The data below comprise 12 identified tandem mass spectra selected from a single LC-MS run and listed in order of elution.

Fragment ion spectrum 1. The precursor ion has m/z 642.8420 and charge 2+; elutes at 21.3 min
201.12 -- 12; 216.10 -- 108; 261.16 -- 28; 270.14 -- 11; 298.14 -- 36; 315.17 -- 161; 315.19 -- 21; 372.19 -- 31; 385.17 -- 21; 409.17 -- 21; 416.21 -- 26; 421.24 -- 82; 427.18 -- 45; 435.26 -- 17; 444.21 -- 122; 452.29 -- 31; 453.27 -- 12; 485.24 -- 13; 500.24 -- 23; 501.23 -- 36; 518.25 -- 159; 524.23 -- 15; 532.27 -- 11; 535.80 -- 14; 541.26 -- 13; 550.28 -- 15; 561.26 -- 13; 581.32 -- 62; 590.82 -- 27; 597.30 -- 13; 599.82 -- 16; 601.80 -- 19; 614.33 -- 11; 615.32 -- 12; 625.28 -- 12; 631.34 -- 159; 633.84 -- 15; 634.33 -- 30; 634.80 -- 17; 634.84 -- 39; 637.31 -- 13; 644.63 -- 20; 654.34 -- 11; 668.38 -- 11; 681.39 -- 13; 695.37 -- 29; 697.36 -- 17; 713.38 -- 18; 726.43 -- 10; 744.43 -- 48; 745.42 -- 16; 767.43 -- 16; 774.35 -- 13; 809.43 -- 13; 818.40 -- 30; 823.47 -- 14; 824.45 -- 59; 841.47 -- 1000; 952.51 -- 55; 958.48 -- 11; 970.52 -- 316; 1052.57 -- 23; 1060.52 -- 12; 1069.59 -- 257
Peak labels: y7 at 841.47, y8 at 970.52, y9 at 1069.59, b3 at 315.17, y4 at 518.25, y5 at 631.34, b4 at 444.21, b2 at 216.10, y7^2 at 421.24, int(PILQE) at 581.32, y7-NH3 at 824.45, y8-H2O at 952.51, y6 at 744.43, b4-NH3 at 427.18, y4-NH3 at 501.23, b3-NH3 at 298.14, int(PILQ) at 452.29, y3-H2O at 372.19, prec-NH3^2 at 634.33, int(PILQEN) at 695.37, y2 at 261.16, a4 at 416.21, y9-NH3 at 1052.57, y4-H2O at 500.24, b7 at 767.43, prec-H2O^2 at 633.84, b5-NH3 at 524.23, y7-H2O at 823.47, int(LQEN) at 485.24, b5 at 541.26, b6-NH3 at 637.31, int(EPIL) at 453.27, b6 at 654.34
Peptide call: SQVEPILQENK (99%)
PTMs: none
Precursor mass error: -2.1 ppm
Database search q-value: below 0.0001
Residues the ladder does not order: S1-Q2, Q8-E9, N10-K11

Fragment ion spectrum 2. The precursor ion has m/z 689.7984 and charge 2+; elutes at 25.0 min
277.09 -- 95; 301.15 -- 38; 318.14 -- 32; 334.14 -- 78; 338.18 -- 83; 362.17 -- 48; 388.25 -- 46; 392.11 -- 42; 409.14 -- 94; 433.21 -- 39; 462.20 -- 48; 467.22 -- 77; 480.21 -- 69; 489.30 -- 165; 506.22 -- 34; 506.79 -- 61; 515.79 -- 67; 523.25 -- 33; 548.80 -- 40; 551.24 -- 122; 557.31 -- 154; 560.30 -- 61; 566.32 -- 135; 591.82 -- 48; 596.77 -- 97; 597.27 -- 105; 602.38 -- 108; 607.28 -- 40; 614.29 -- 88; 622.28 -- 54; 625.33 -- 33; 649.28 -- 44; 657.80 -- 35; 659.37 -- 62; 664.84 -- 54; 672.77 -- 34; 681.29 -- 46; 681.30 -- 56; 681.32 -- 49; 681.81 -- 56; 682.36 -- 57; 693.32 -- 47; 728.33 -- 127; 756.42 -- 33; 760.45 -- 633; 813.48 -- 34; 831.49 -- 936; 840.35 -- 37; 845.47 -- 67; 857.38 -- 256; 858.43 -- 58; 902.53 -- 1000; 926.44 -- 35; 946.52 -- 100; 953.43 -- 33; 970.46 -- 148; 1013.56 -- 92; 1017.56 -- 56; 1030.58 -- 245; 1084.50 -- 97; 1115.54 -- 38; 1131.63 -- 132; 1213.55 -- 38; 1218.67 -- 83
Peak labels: b7 at 857.38, b8 at 970.46, b6 at 728.33, b9 at 1084.50, y2-H2O at 277.09, y3 at 409.14, b5 at 614.29, b3 at 338.18, b4 at 467.22, prec-NH3^2 at 681.29, y3-NH3 at 392.11, b10^2 at 607.28, b10 at 1213.55, b7-NH3 at 840.35, prec-CH4SO^2 at 657.80, b8-NH3 at 953.43
Peptide call: SLHEFNELNEM(ox) (99%)
PTMs: oxidation on M11
Precursor mass error: -3.5 ppm
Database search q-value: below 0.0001
Residues the ladder does not order: S1-H3

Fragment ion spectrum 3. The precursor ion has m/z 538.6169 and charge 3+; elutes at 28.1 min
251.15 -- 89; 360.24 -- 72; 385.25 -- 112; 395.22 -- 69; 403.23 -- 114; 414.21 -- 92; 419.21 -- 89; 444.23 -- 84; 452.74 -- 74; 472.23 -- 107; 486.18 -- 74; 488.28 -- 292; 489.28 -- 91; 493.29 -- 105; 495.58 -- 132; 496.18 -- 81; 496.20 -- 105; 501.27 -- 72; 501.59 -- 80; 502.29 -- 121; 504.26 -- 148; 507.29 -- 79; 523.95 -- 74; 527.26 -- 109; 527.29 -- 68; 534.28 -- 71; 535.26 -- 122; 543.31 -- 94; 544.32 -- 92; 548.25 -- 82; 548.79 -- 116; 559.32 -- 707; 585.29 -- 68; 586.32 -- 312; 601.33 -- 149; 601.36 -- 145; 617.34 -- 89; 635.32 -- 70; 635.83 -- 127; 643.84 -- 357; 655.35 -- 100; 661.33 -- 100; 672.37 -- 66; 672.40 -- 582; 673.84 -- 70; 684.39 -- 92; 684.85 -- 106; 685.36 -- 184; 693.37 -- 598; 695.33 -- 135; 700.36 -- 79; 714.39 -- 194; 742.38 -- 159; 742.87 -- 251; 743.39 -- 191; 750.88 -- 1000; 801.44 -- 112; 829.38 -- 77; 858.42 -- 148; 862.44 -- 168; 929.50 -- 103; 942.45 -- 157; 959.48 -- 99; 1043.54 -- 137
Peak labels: y13^2 at 750.88, y5 at 559.32, y12^2 at 693.37, y6 at 672.40, y11^2 at 643.84, y10^2 at 586.32, y4 at 488.28, b6 at 685.36, b8 at 942.45, y9 at 1043.54, y7 at 801.44, y12-NH3^2 at 684.85, y8 at 929.50, y11-NH3^2 at 635.32
Peptide call: IDVDKNQELAEALR (90%)
PTMs: none
Precursor mass error: -8.2 ppm
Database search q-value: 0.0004
Residues the ladder does not order: E11-R14

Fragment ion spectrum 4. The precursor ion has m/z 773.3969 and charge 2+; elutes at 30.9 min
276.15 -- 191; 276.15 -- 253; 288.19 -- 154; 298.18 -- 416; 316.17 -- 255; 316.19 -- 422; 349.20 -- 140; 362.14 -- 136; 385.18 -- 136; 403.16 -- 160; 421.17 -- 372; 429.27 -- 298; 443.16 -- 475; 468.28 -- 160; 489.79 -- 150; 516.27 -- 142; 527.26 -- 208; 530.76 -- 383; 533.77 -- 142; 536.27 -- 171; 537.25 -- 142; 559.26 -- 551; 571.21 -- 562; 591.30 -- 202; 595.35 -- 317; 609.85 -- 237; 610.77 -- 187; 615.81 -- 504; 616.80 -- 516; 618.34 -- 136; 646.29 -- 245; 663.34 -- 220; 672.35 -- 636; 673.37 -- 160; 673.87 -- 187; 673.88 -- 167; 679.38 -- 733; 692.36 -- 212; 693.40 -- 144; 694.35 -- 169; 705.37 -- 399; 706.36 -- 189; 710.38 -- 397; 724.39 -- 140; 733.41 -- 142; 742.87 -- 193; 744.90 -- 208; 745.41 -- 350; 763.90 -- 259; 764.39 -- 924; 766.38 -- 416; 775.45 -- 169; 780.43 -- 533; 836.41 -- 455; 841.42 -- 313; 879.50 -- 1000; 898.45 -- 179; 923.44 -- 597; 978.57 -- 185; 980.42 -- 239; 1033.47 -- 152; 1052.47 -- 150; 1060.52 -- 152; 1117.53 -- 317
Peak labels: prec-H2O^2 at 764.39, y13^2 at 672.35, y9 at 923.44, y11^2 at 559.26, y12^2 at 615.81, y8 at 836.41, b3 at 316.19, b3-H2O at 298.18, y7 at 705.37, b7 at 710.38, y10^2 at 530.76, y11 at 1117.53, b8 at 841.42, b4 at 429.27, int(MLA) at 316.17, y13-H2O^2 at 663.34, b7-H2O at 692.36, b12-H2O^2 at 591.30, b9 at 898.45, b5-H2O at 468.28, a3 at 288.19, y10 at 1060.52
Peptide call: TTILGHSMGGMLATR (99%)
PTMs: none
Precursor mass error: -0.7 ppm
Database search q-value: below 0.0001
Residues the ladder does not order: G10-R15

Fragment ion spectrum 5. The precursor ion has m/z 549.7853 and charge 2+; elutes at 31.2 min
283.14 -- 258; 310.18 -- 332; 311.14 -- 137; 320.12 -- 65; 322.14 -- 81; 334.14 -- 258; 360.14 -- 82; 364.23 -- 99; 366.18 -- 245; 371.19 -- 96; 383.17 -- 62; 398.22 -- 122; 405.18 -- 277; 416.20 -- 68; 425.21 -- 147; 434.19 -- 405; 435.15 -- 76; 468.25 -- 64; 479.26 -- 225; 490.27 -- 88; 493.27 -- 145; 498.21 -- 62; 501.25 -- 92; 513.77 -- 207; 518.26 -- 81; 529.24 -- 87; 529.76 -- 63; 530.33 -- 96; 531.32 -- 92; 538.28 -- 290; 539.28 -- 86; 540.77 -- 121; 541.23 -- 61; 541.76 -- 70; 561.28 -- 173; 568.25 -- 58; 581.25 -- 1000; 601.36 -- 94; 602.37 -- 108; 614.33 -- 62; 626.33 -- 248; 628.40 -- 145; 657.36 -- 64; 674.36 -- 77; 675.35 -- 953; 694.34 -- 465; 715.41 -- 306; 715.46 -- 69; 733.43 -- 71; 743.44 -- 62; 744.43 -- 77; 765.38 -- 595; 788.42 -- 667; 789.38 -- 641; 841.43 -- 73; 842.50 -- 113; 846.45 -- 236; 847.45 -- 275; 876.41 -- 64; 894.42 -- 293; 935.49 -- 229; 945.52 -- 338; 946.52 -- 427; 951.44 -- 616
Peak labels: y5 at 675.35, y6 at 788.42, b6 at 789.38, y2 at 310.18, y4 at 538.28, a2 at 283.14, y7 at 935.49, int(LHLD) at 479.26, b4 at 561.28, y3 at 425.21, b2 at 311.14, int(FLH) at 398.22, prec-H2O^2 at 540.77, int(LHL) at 364.23, int(HLDY) at 529.24, b5 at 674.36, y7^2 at 468.25
Peptide call: YFLHLDYK (99%)
PTMs: none
Precursor mass error: +1.3 ppm
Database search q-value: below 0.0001
Residues the ladder does not order: Y7-K8
Probably mixed in: FGEAIFGDDK, 2+, precursor 549.76. Ions: b3 at 334.14, b4 at 405.18, y4 at 434.19, b5 at 518.26, y5 at 581.25, y6 at 694.34, y7 at 765.38, y8 at 894.42, y9 at 951.44

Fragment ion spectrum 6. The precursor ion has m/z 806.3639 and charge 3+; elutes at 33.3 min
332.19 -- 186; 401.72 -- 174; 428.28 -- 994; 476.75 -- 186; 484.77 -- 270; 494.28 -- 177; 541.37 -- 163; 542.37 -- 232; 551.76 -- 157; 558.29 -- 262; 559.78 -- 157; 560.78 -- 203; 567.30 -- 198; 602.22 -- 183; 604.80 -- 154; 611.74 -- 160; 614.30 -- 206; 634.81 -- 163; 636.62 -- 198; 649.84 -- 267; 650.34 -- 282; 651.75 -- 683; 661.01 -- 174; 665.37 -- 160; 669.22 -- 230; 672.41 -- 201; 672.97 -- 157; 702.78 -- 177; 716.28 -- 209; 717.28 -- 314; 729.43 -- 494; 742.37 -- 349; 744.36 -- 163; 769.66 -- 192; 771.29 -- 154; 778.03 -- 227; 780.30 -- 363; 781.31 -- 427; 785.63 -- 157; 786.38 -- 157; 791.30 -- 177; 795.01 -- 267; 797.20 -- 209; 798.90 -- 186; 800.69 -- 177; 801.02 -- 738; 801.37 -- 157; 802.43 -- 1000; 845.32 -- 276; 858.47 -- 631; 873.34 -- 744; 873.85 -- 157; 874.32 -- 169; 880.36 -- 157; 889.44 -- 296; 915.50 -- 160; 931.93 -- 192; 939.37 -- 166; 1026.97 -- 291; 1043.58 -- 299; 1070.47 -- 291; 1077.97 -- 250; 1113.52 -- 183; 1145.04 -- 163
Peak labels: y4 at 428.28, b15^2 at 873.34, b11^2 at 651.75, y8 at 858.47, y7 at 729.43, b13^2 at 780.30, y10^2 at 558.29, y19^2 at 1077.97, b12^2 at 716.28, y11-NH3^2 at 614.30, y6 at 672.41, prec-NH3^3 at 800.69, y5 at 541.37, b13-H2O^2 at 771.29
Peptide call: VYLEGHDDDEEEQEGMLPALK (90%)
PTMs: none
Precursor mass error: -1.7 ppm
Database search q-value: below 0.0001
Residues the ladder does not order: V1-Y2, L3-E11, P18-K21

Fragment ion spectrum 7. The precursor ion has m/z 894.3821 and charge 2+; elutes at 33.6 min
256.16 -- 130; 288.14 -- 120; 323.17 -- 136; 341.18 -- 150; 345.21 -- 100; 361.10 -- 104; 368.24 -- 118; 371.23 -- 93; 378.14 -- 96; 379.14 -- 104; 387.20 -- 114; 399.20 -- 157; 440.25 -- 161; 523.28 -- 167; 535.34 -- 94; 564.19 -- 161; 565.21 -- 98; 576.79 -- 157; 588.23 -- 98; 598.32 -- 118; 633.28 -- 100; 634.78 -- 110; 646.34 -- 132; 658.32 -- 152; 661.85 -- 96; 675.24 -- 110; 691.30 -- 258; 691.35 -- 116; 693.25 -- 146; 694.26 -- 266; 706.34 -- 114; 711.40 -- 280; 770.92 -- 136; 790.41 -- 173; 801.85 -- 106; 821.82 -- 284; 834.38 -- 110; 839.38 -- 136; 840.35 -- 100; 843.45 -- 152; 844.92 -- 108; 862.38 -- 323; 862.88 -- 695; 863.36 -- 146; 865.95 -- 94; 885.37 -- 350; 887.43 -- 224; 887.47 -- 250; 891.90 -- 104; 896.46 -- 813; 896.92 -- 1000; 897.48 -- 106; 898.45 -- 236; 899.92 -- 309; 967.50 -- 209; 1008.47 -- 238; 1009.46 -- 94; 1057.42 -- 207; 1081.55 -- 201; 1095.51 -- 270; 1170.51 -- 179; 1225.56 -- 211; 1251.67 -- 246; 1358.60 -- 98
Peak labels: prec-H2O^2 at 885.37, prec-CH4SO^2 at 862.38, y9 at 1095.51, y5 at 691.30, y8 at 1008.47, y3 at 399.20, b5 at 693.25, b5-H2O at 675.24
Peptide call: M(ox)ETWESGIFEYHDK (90%)
PTMs: oxidation on M1
Precursor mass error: -0.7 ppm
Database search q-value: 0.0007
Residues the ladder does not order: M1-E5, G7-F9, E10-Y11, H12-K14

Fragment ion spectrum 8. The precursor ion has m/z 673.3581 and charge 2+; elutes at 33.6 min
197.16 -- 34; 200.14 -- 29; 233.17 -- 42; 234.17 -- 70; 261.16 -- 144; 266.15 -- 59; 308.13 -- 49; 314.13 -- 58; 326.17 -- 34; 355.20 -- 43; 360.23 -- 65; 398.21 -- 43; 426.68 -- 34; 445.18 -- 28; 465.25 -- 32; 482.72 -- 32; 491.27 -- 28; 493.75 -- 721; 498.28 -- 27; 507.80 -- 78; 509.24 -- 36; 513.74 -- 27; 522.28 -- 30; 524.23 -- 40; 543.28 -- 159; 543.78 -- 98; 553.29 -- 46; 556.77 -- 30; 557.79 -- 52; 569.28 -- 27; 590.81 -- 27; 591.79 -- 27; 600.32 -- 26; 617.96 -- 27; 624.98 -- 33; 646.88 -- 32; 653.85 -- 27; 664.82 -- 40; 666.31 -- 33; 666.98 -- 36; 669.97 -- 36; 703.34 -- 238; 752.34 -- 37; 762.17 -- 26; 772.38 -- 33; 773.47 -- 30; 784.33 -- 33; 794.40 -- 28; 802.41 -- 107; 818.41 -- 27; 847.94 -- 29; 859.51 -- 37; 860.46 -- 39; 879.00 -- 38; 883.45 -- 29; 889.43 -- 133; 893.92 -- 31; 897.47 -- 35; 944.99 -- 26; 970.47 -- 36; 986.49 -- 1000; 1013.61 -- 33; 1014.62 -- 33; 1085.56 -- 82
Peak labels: y9 at 986.49, y9^2 at 493.75, y6 at 703.34, y10^2 at 543.28, b2 at 261.16, y8 at 889.43, y7 at 802.41, y10 at 1085.56, b3 at 360.23, int(PSVA) at 355.20, a2 at 233.17, y11-H2O^2 at 590.81
Peptide call: FIVPSVADNVER (90%)
PTMs: none
Precursor mass error: -1.6 ppm
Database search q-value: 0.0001
Residues the ladder does not order: F1-I2, A7-R12

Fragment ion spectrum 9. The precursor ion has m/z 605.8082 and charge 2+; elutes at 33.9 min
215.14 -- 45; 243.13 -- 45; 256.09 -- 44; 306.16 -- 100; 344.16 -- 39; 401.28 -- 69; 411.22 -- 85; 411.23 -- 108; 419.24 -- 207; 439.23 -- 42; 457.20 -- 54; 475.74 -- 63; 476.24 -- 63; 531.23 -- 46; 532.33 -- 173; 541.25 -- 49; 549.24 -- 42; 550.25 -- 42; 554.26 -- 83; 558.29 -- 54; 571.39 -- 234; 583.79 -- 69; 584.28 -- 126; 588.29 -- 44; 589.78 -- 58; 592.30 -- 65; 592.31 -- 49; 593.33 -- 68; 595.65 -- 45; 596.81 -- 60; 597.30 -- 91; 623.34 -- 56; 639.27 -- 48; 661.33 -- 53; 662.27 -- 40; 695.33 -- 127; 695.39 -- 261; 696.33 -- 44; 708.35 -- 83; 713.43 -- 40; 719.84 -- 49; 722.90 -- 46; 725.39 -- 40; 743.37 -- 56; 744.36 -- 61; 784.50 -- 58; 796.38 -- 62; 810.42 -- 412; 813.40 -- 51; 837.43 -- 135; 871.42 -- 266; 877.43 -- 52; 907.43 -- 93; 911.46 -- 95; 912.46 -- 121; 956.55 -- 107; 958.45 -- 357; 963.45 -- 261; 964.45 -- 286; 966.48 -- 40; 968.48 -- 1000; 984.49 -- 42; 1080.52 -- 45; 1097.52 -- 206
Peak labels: y8 at 968.48, y6 at 810.42, y5 at 695.39, y3 at 419.24, y9 at 1097.52, y4 at 532.33, y2 at 306.16, y7 at 911.46, prec-NH3^2 at 597.30, y8-NH3^2 at 476.24, y8-H2O^2 at 475.74, prec-H2O^2 at 596.81, b2 at 243.13, y9-NH3 at 1080.52, a2 at 215.14
Peptide call: LEGTDYLIMR (99%)
PTMs: none
Precursor mass error: -3.7 ppm
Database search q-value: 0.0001
Residues the ladder does not order: M9-R10

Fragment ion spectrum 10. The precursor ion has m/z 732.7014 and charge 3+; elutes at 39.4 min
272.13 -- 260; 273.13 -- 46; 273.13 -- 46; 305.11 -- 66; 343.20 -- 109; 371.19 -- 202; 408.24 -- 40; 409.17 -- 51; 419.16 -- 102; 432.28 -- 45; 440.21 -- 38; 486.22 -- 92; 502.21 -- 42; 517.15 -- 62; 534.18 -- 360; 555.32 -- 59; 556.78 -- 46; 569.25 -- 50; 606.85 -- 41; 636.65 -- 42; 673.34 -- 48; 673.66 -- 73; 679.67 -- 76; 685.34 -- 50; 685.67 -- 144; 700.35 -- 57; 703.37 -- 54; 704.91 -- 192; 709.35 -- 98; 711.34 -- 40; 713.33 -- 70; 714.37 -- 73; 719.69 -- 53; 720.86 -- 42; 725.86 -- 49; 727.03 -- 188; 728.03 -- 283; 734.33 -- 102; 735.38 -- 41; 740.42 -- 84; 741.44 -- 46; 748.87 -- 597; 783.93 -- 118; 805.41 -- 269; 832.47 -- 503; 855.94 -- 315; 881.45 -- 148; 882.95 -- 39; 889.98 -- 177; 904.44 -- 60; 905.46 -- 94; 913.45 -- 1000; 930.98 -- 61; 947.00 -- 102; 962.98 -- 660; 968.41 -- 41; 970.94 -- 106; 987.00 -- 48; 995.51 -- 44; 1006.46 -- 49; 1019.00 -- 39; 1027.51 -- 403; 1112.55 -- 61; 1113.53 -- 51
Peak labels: y16^2 at 913.45, y17^2 at 962.98, y13^2 at 748.87, y18^2 at 1027.51, y15^2 at 855.94, y14^2 at 805.41, b3 at 272.13, b4 at 371.19, prec-NH3^3 at 727.03, y16-CH4SO^2 at 881.45, a4 at 343.20, b5 at 486.22, y9 at 1112.55, y16-H2O^2 at 904.44, b7 at 700.35, y18^3 at 685.34, b6-H2O at 569.25, y9^2 at 556.78, y18-CH4SO^2 at 995.51, y18-NH3^2 at 1019.00
Peptide call: AAEVDTLGDLVSFNKNDLM(ox)K (90%)
PTMs: oxidation on M19
Precursor mass error: +2.0 ppm
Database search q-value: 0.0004
Residues the ladder does not order: G8-V11, S12-K20

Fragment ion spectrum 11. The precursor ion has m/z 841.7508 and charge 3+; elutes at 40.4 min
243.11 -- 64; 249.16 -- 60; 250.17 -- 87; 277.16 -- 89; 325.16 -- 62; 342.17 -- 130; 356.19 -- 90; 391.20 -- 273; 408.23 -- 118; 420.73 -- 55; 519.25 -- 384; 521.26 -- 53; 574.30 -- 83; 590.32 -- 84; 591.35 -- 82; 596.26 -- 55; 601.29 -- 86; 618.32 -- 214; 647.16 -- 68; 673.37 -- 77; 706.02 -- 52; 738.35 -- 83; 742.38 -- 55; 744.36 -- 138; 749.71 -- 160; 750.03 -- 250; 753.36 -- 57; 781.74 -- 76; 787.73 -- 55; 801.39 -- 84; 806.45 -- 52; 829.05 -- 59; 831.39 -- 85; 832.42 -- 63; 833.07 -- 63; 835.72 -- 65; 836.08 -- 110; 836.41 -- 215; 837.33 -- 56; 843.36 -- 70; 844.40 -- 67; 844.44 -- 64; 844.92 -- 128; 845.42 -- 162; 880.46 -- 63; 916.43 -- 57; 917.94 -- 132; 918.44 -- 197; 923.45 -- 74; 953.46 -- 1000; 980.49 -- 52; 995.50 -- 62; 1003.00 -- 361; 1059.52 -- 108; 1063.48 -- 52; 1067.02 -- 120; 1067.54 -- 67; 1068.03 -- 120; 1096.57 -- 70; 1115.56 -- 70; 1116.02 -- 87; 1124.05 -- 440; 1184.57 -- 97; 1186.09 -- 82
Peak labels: y17^2 at 953.46, y20^2 at 1124.05, b4 at 519.25, y18^2 at 1003.00, b3 at 391.20, prec-NH3^3 isotope at 836.41, b5 at 618.32, y16^2 isotope at 918.44, y20^3 at 749.71, y16^2 at 917.94, int(NQV) at 342.17, y19^2 at 1067.02, prec-NH3^3 at 836.08, y6^2 at 356.19, b2 at 277.16, b5-NH3 at 601.29, b8 at 923.45, y20-NH3^2 at 1115.56, y15^2 at 844.40, int(NQ) at 243.11, a2 at 249.16, b9 at 980.49
Peptide call: YINQVAFSGAEEFLDKYKDSAK (90%)
PTMs: none
Precursor mass error: -0.9 ppm
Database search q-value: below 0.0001
Residues the ladder does not order: Y1-I2, A10-K16, Y17-K22

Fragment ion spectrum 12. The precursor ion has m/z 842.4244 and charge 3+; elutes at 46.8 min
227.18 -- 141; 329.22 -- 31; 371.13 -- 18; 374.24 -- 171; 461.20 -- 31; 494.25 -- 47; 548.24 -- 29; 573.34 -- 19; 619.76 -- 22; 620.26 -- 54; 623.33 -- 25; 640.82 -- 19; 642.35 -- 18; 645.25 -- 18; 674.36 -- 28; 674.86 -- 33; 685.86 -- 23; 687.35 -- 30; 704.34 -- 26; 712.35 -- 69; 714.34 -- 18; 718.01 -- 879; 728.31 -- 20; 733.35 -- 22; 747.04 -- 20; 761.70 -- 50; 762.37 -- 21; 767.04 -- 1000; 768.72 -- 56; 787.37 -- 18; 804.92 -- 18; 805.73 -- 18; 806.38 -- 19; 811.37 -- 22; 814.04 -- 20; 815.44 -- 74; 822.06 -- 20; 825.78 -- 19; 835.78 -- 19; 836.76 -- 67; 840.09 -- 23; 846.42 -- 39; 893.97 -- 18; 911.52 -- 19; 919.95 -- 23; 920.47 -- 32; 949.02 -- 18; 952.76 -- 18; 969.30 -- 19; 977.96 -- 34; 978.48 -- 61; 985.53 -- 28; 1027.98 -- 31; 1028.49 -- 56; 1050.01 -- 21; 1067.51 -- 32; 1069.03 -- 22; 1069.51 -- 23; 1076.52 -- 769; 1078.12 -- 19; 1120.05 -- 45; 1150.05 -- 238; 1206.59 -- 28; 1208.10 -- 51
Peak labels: y21^3 at 767.04, y20^3 at 718.01, y20^2 at 1076.52, y21^2 at 1150.05, b3 at 374.24, b2 at 227.18, y7 at 815.44, prec-NH3^3 at 836.76, y19^2 isotope at 1028.49, y16^2 at 846.42, y12^2 isotope at 674.86, y20-H2O^2 at 1067.51, int(FPTD) at 461.20, y19^2 at 1027.98, int(PTDFS) at 548.24, y22^2 at 1206.59, y12^2 at 674.36, y17^2 at 919.95
Peptide call: ILFPTDFSDAATNAFVHALEFAK (90%)
PTMs: none
Precursor mass error: -4.9 ppm
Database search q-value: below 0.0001
Residues the ladder does not order: T5-D6, S8-A11, T12-V16, H17-K23

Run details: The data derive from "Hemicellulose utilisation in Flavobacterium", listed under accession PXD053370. This sample is of Flavobacterium sp. F52 origin. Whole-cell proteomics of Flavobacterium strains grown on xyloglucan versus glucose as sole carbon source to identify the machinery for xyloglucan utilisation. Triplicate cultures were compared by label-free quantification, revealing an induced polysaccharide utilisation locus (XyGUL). Cultures harvested at mid-late growth, lysed by boiling in LDS buffer, single SDS-PAGE gel band excised, reduced/alkylated, trypsin digested; nanoLC-ESI-MS/MS on Orbitrap Fusion, 60 min gradient, 25 cm column; MaxQuant LFQ. Conditions of this sample: material: whole cells; medium: minimal A medium with glucose. For digestion, trypsin was used. Tandem mass spectra were obtained on Orbitrap Fusion.